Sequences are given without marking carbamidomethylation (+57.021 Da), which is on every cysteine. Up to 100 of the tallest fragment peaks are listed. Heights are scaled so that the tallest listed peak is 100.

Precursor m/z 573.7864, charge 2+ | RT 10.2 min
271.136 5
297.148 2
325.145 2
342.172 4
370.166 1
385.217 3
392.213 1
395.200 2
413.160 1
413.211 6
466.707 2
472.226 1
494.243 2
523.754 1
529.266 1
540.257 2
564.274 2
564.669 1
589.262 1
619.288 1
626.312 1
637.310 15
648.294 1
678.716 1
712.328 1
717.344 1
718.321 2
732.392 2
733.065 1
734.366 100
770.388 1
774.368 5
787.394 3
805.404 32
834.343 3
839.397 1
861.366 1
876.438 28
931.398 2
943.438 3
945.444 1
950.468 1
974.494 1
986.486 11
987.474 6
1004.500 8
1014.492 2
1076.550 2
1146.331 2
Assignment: AAQAAPPYTEK, near certain
Molecular formula: C51H79N13O17
Matched intensity: 82%
Cleavages seen: 7 of 10
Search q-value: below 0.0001
From protein: Peptidase A1 domain-containing protein (PDIGIT_LOCUS2820, A0A9W4U7X2)
Taxon: Periconia digitata
Observed mass: 1145.558 Da
Residues whose order the peaks leave open: T9-K11
Peak labels: 271.136 is b3; 325.145 is b4-17; 342.172 is b4; 385.217 is a5; 395.200 is b5-18; 413.211 is b5; 494.243 is y9-17(2+); 529.266 is y10-18(2+); 540.257 is y4; 637.310 is y5; 717.344 is y6-17; 734.366 is y6; 770.388 is b8; 787.394 is y7-18; 805.404 is y7; 876.438 is y8; 986.486 is y9-18; 987.474 is y9-17; 1004.500 is y9

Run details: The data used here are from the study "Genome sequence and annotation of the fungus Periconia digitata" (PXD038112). The biological material was derived from Periconia digitata. Conditions of this sample: strain: Y3 (CNCM I-4278); material: mycelium. The protease here was trypsin. Mass spectrometer: timsTOF Pro.